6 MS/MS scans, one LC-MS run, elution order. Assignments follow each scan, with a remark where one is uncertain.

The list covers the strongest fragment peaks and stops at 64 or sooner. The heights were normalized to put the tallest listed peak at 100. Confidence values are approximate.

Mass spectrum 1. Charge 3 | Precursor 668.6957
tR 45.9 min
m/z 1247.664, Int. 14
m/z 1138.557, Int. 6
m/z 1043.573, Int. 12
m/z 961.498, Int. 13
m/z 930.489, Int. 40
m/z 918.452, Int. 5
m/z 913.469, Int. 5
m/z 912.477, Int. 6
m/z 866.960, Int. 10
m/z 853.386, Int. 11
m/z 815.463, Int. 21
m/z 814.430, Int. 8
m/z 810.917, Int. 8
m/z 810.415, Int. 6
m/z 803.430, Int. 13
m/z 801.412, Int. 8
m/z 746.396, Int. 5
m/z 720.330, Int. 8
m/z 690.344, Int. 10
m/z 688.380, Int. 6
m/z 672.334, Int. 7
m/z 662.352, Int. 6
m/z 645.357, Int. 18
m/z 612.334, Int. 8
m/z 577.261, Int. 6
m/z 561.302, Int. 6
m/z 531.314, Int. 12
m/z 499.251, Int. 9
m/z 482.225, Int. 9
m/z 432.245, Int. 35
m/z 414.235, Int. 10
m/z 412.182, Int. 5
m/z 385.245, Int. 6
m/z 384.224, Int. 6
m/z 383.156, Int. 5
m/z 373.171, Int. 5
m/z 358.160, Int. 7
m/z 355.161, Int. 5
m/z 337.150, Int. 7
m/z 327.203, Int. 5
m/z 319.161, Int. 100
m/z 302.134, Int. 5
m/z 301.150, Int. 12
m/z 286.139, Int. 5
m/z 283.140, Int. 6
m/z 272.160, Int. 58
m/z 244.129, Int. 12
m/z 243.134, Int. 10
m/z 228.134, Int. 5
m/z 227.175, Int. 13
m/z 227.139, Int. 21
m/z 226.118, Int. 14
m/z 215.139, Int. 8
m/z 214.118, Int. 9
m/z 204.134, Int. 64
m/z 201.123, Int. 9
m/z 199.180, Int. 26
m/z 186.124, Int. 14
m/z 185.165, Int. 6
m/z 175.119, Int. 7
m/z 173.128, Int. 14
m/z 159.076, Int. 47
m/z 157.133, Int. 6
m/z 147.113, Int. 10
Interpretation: SALLEDKGFLDGLNVINGK selected as M+1, likely
Measured neutral mass: 2003.065 Da (M+1 peak)
Ions assigned: 204.134 y2, 272.160 b3, 159.076 b2, 186.124 y2-H2O, 961.498 b9, 301.150 y3-NH3, 414.235 y4-NH3, 147.113 y1, 801.412 y15-NH3++, 814.430 b8, 358.160 int LED, 912.477 y9-NH3, 384.224 int GLNV, 385.245 b4, 286.139 int LDG, 355.161 int EDK-H2O, 327.203 int LNV, 373.171 int EDK

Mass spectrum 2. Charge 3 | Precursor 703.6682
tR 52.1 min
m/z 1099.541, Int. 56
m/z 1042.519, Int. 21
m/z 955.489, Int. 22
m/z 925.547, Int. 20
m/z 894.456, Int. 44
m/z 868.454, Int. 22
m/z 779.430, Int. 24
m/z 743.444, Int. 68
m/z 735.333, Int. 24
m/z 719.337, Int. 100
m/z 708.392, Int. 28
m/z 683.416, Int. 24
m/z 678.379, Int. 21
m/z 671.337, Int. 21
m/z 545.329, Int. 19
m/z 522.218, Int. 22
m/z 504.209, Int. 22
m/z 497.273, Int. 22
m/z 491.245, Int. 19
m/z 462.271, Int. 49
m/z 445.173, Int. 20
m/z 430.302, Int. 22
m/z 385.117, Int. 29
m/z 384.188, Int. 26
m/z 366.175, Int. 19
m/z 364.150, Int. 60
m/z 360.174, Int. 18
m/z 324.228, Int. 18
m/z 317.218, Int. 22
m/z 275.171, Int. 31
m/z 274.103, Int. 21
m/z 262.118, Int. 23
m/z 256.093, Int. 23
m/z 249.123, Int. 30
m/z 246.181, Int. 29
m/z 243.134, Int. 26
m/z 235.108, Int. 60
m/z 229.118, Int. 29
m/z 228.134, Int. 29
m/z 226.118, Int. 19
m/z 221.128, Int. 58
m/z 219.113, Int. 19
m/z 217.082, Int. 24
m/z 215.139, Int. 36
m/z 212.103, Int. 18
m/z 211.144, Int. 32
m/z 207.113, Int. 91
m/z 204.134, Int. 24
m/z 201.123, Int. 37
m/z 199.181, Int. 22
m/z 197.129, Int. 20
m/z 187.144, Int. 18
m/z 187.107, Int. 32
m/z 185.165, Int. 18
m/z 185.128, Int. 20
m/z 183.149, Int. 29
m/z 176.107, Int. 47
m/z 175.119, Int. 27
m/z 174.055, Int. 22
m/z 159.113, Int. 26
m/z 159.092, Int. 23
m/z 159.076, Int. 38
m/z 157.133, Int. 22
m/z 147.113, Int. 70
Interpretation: none found
Measured neutral mass: 2107.983 Da

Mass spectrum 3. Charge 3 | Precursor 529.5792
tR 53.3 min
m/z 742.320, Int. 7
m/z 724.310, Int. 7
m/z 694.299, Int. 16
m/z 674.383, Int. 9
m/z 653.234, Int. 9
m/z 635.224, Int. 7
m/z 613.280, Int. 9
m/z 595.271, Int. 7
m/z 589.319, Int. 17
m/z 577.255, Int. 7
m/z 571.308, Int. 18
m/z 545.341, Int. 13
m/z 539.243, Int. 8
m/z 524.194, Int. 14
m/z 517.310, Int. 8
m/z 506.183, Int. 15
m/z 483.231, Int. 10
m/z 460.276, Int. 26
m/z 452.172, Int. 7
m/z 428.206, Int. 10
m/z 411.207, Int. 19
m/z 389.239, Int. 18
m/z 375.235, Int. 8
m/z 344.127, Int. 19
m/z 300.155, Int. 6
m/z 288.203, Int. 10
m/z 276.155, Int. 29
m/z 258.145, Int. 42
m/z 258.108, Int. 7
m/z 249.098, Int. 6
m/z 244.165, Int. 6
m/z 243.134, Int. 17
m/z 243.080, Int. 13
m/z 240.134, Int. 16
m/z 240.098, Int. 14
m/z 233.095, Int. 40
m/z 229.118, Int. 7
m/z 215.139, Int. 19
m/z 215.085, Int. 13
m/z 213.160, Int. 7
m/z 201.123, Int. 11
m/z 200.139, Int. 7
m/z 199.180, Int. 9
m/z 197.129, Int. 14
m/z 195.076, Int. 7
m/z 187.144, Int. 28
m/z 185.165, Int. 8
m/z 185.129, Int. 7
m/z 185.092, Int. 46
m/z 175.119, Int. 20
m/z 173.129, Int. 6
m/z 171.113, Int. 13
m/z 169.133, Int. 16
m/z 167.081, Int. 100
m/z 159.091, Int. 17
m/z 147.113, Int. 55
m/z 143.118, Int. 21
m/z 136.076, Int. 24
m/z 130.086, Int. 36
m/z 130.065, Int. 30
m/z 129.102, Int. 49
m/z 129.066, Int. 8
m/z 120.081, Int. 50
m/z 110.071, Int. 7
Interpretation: unknown
Measured neutral mass: 1585.716 Da

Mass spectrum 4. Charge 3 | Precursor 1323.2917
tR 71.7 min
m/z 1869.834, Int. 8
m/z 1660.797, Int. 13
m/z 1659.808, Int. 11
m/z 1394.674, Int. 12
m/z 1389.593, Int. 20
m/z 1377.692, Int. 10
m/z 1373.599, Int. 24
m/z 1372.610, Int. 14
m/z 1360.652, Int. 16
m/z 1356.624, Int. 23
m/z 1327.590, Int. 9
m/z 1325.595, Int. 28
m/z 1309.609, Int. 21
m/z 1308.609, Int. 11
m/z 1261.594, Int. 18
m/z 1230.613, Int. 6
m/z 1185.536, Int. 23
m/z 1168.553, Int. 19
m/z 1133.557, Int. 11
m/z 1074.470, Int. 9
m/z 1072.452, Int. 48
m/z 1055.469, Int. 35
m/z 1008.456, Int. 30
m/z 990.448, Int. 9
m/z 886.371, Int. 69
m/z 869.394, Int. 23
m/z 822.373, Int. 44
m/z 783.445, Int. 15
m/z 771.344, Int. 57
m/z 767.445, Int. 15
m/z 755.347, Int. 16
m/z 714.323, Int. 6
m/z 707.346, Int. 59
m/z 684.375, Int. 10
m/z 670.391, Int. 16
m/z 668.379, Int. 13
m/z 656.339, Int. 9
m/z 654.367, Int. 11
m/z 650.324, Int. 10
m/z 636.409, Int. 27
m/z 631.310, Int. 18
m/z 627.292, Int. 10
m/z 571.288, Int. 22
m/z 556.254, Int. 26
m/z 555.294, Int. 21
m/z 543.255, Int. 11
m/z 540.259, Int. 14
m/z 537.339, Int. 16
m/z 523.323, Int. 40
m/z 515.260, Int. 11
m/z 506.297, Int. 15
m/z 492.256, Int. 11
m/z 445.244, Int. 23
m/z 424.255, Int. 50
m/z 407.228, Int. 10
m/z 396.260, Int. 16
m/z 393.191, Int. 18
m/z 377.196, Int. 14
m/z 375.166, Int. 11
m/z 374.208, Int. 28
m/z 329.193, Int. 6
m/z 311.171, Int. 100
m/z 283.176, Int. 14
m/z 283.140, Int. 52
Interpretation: unassigned
Measured neutral mass: 3966.853 Da

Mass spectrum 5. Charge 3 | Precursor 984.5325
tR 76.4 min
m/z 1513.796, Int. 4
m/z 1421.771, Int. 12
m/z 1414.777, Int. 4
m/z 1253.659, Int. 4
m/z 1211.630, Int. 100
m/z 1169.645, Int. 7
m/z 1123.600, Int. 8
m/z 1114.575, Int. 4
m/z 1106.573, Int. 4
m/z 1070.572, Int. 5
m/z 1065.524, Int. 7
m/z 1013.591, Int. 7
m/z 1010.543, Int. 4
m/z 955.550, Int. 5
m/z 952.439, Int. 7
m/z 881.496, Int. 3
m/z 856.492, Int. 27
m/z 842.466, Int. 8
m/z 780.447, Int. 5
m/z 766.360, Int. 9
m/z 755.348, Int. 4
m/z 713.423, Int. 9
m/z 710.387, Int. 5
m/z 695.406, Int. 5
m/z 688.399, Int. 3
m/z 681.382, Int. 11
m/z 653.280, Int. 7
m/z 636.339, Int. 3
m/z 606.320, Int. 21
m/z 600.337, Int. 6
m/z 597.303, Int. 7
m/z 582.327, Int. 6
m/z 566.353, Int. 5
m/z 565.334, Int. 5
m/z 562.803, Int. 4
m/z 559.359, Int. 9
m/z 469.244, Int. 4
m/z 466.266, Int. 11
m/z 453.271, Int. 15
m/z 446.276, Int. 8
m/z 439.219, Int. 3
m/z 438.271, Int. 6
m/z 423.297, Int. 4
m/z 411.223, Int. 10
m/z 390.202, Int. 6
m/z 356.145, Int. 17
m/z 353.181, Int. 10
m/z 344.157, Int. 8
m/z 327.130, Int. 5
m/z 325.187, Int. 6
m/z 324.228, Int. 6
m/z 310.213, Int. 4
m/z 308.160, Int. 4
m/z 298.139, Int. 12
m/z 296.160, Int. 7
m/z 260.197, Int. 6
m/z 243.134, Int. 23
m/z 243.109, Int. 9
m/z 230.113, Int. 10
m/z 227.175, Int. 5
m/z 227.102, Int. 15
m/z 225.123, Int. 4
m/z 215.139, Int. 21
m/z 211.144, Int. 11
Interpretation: unassigned
Measured neutral mass: 2950.576 Da

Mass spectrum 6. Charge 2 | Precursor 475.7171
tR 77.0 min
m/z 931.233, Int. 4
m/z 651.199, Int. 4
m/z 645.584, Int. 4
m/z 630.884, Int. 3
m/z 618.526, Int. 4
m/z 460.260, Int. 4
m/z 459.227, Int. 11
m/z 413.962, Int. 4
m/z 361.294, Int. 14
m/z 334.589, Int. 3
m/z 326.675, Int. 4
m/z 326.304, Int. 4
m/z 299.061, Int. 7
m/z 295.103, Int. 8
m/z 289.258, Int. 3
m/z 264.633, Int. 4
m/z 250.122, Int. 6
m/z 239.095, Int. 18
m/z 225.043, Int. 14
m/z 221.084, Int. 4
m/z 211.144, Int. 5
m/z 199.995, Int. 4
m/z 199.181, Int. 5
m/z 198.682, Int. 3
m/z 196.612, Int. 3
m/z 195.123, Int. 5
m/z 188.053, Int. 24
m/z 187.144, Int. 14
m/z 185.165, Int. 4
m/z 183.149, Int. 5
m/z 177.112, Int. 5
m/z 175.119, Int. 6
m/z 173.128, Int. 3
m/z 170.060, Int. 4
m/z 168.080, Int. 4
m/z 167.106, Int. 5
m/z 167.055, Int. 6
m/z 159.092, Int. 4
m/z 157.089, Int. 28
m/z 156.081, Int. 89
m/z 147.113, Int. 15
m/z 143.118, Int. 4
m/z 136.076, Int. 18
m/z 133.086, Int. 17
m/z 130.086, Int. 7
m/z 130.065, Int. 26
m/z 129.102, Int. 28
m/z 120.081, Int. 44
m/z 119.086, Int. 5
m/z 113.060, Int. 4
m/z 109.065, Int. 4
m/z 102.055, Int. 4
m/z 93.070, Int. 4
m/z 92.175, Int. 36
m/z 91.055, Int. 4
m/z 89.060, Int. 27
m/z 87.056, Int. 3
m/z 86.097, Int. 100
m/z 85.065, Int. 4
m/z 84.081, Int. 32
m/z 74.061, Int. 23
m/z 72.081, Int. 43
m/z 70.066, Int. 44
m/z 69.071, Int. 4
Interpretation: not identified
Measured neutral mass: 949.420 Da

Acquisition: In terms of species, the sample is from Aliivibrio salmonicida LFI1238. Experimental condition: strain: LFI1238; medium: minimal medium with 1% beta-chitin as sole carbon source; time: mid-exponential phase. Proteins were digested with trypsin. Acquisition details: instrument Q Exactive, fragmentation HCD.